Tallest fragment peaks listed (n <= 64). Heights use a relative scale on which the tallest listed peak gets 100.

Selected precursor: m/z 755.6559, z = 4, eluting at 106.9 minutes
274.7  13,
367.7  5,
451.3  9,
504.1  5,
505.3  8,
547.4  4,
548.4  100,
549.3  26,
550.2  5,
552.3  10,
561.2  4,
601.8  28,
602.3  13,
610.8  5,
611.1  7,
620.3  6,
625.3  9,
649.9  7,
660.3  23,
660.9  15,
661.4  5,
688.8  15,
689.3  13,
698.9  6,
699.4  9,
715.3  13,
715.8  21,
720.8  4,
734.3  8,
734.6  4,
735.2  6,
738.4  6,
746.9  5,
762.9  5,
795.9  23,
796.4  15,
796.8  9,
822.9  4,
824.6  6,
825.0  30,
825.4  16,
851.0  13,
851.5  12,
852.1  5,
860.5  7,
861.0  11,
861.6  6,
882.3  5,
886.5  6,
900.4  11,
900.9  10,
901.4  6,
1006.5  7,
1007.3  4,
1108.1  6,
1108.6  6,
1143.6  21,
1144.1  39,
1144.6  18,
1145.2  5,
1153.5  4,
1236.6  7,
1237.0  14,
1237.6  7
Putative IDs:
* (tmtpro)-PLFEDGASVVGLTFDAQYAWPK(tmtpro) | 90%
Error: -1.4 ppm
Backbone bonds with an ion: 8 of 21
Source protein: Enoyl-[acyl-carrier-protein] reductase [NADH] (KY5_1719c, A0A291Q5H1)
Location: 130-151
Species: Streptomyces formicae
Peaks accounted for:
274.7,y2^2
367.7,y3^2
451.3,y1
548.4,y2
549.3,y2 M+1
660.3,b10^2
688.8,b11^2
715.3,y9^2
734.3,y3
795.9,b13^2
851.0,y12^2
860.5,b14-H2O^2
900.4,y13^2
1108.1,b18^2
1143.6,b19^2
1237.0,b20^2

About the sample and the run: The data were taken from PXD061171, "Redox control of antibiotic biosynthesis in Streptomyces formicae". Organism of origin: Streptomyces formicae. Conditions of this sample: material: whole-cell biomass; medium: SFM agar; time: 5 days growth. Proteolysis was carried out with trypsin. Fragmentation was carried out by CID, with Orbitrap Eclipse as the instrument. Fragments were measured at unit resolution, so match them within 0.5 m/z.